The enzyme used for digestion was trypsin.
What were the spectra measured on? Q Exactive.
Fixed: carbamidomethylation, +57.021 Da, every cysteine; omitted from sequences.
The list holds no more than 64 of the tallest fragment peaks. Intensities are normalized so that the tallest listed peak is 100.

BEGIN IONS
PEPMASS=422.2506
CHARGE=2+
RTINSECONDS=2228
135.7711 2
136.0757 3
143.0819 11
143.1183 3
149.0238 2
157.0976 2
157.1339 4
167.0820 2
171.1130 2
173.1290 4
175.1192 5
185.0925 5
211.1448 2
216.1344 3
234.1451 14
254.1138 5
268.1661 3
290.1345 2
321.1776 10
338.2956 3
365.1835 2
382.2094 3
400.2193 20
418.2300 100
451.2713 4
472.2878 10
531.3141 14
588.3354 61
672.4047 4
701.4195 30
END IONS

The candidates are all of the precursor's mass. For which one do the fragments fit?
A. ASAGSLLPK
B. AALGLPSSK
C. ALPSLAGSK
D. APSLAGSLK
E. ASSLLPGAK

B - AALGLPSSK. How many b and y ions does each candidate match? 0 for A, 7 for B, 1 for C, 0 for D and 0 for E.

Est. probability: 0.99
Ions assigned: 143.0819 b2, 143.1183 LG-CO internal, 157.0976 PS-CO internal, 167.0820 PS-H2O internal, 171.1130 LG internal, 185.0925 PS internal, 211.1448 LP internal, 216.1344 y2-H2O, 234.1451 y2, 268.1661 GLP internal, 321.1776 y3, 400.2193 y4-H2O, 418.2300 y4, 531.3141 y5, 588.3354 y6, 701.4195 y7